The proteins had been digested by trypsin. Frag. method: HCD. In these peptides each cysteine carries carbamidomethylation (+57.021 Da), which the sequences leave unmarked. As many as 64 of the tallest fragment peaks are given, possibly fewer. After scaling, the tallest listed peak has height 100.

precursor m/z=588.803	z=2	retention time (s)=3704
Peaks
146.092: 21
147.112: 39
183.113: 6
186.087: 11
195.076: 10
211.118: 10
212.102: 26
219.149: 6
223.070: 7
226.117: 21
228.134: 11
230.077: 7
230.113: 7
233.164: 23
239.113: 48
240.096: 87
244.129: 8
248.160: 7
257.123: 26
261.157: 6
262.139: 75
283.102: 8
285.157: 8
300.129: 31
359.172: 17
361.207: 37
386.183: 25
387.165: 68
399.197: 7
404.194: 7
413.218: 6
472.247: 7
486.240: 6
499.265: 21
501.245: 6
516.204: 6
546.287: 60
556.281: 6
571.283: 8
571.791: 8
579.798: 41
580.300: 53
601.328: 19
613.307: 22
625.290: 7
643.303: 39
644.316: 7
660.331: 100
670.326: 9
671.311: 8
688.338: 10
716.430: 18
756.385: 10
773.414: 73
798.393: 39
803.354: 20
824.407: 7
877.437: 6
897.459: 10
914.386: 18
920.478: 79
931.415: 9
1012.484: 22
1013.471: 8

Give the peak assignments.
660.33 y6, 240.10 b2-17, 920.48 y8, 262.14 y2, 773.41 y7, 387.17 b3-17, 546.29 y5, 580.30 p-18(2+) 13C, 239.11 b2-18, 579.80 p-18(2+), 147.11 y1, 798.39 b7-18, 643.30 y6-17, 361.21 y3, 300.13 int. NGQ, 257.12 b2, 386.18 b3-18, 233.16 int. FL-28, 1012.48 b9-18, 613.31 b5-18, 499.27 b4-18, 228.13 int. LN, 186.09 int. GQ, 756.39 y7-17, 897.46 b8-18, 688.34 b6, 670.33 b6-18, 244.13 y2-18, 1013.47 b9-17, 671.31 b6-17, 285.16 int. LNG, 399.20 int. NGQV, 404.19 b3, 261.16 int. FL

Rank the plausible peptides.
#1 QQFLNGQVDK | 99%